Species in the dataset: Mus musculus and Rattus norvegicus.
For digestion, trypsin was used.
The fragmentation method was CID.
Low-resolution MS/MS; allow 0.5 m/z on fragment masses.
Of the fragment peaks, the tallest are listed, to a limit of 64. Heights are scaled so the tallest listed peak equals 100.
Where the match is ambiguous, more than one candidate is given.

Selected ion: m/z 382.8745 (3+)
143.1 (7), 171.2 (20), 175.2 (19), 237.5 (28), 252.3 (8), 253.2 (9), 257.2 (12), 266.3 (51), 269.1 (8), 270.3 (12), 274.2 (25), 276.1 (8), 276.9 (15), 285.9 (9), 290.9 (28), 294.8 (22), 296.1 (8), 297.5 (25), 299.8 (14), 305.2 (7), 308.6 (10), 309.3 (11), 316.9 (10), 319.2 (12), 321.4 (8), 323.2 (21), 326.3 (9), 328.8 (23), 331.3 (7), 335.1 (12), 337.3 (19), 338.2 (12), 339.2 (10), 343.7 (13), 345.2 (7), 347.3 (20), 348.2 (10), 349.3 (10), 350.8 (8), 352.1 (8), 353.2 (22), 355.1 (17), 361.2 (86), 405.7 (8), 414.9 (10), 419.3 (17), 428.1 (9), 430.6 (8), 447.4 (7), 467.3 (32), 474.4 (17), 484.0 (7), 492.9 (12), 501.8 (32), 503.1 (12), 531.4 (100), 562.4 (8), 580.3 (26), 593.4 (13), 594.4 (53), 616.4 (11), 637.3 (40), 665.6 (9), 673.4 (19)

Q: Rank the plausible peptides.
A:
#1 GSSSSPLGISVR	99%

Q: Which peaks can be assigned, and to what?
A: 175.2 -> y1+; 252.3 -> b6++; 266.3 -> y5++; 274.2 -> y2+; 319.2 -> b4+; 337.3 -> b8++; 361.2 -> y3+; 414.9 -> y8++; 474.4 -> y4+; 501.8 -> y10++; 503.1 -> b6+; 531.4 -> y5+; 616.4 -> b7+; 673.4 -> b8+

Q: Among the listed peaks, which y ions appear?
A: y1, y2, y3, y4, y5, y8 and y10.

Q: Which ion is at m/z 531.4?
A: Identity of m/z 531.4: y5+ - the last 5 residues (GISVR), charge 1+.

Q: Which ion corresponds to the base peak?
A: m/z 531.4 is assigned as y5+, that is, the last 5 residues (GISVR), charge 1+.

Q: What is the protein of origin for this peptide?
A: Cerebellin-4 (Cbln4, Q8BME9, Mus musculus), residues 51 to 62 (not unique: other genes encoding it, 1).